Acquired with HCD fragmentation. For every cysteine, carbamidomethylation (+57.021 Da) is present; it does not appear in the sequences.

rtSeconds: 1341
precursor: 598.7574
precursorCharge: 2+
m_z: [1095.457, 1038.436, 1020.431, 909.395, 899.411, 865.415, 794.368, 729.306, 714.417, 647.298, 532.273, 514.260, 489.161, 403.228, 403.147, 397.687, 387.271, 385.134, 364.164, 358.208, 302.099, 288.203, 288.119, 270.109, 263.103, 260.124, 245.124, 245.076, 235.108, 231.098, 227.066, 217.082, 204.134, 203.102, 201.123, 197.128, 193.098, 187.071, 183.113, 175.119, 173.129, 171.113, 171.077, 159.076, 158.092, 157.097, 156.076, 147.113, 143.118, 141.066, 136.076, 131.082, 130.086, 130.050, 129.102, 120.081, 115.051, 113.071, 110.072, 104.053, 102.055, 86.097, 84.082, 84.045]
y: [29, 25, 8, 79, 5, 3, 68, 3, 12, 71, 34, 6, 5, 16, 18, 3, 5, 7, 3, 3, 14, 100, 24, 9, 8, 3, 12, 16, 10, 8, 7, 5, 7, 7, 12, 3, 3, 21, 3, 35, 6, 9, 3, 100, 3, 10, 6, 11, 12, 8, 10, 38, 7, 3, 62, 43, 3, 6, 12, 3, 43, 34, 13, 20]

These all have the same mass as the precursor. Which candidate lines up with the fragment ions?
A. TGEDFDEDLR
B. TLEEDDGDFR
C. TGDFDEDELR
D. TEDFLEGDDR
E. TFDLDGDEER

A, sequence TGEDFDEDLR. Match counts for b and y ions: 13 for A, 2 for B, 6 for C, 3 for D and 2 for E.

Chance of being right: 99%
Interpreted peaks:
- immonium E-18, 84.045
- immonium L/I, 86.097
- immonium E, 102.055
- immonium F, 120.081
- a2, 131.082
- b2-18, 141.066
- y1-17, 158.092
- b2, 159.076
- y1, 175.119
- int GE, 187.071
- int ED-28, 217.082
- int ED-18, 227.066
- int DF-28, 235.108
- int ED, 245.076
- a3, 260.124
- int DF, 263.103
- b3-18, 270.109
- b3, 288.119
- y2, 288.203
- int GED, 302.099
- b4-18, 385.134
- y6^2, 397.687
- b4, 403.147
- y3, 403.228
- y4-18, 514.260
- y4, 532.273
- y5, 647.298
- y6, 794.368
- y7, 909.395
- y8-18, 1020.431
- y8, 1038.436
- y9, 1095.457